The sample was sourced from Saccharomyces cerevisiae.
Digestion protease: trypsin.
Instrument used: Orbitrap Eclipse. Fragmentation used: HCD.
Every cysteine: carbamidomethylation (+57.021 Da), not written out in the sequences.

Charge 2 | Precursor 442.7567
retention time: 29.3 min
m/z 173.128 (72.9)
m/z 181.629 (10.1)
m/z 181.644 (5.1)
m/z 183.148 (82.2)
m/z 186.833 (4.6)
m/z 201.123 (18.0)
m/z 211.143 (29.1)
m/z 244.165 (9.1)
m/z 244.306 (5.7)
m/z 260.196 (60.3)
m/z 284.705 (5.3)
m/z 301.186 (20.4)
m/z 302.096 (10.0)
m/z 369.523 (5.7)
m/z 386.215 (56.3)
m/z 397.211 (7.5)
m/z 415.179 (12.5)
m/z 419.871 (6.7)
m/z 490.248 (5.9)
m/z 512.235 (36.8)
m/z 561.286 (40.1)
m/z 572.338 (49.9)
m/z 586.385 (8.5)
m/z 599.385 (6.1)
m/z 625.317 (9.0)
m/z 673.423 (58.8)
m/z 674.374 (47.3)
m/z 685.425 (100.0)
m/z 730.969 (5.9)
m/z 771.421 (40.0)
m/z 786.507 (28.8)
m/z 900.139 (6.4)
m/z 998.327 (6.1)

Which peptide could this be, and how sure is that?
- LPLADDIK (99%)

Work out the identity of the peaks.
183.148 is a2, 211.143 is b2, 260.196 is y2, 302.096 is int(ADD), 386.215 is y7^2, 415.179 is int(LADD), 490.248 is y4, 512.235 is int(PLADD), 561.286 is y5, 625.317 is b6, 674.374 is y6, 771.421 is y7